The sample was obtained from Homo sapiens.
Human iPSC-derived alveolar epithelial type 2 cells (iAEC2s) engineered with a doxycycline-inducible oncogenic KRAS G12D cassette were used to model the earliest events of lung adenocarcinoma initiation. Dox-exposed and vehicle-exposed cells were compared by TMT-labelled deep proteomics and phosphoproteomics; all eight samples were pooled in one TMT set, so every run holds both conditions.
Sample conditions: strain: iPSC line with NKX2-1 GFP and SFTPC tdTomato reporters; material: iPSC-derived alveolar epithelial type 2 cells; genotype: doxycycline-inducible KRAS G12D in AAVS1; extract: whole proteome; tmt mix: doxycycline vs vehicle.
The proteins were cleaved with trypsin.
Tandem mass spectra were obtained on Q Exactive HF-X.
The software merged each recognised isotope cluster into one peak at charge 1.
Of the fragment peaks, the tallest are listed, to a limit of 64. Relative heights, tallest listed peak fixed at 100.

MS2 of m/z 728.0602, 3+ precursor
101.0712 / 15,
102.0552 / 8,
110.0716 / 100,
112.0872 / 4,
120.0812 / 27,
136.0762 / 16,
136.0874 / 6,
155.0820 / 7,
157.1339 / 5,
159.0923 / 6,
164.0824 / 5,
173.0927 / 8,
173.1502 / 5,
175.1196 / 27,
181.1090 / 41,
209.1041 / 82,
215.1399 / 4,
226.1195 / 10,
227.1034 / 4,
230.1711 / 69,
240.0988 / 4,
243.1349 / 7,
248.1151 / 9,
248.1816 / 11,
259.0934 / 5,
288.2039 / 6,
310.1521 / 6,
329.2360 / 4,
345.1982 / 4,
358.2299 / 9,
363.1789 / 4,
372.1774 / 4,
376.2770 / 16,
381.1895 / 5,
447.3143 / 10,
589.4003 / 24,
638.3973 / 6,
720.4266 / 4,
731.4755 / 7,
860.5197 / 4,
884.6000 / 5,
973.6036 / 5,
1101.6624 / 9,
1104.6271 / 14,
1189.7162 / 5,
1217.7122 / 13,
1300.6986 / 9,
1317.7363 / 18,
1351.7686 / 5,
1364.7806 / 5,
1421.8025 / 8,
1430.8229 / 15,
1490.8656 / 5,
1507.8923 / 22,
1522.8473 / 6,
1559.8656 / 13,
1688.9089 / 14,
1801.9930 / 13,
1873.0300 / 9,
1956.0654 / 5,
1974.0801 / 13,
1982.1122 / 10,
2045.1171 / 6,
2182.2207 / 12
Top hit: HATALEELSEQLEQAK(+229.16)R (secure, 99%)
Formula: C90[13C]4H157N26[15N]O32 | Precursor error: -0.2 ppm | Share of listed intensity explained: 63% | Protein's organism: Homo sapiens | Residues whose order the peaks leave open: S9-E10, Q14-K16
Assignments: 101.0712 is immonium Q | 102.0552 is immonium E | 110.0716 is immonium H | 112.0872 is immonium R-NH3 | 155.0820 is internal-AT-H2O | 173.0927 is internal-AT | 175.1196 is y1 | 181.1090 is a2 | 209.1041 is b2 | 215.1399 is internal-LE-CO | 230.1711 is tag ion | 243.1349 is internal-LE | 259.0934 is internal-EE | 310.1521 is b3 | 363.1789 is b4-H2O | 372.1774 is internal-LEE | 381.1895 is b4 | 731.4755 is y4 | 860.5197 is y5 | 973.6036 is y6 | 1101.6624 is y7 | 1317.7363 is y9 | 1430.8229 is y10 | 1559.8656 is y11 | 1688.9089 is y12 | 1801.9930 is y13 | 1873.0300 is y14 | 1956.0654 is y15-H2O | 1974.0801 is y15 | 2045.1171 is y16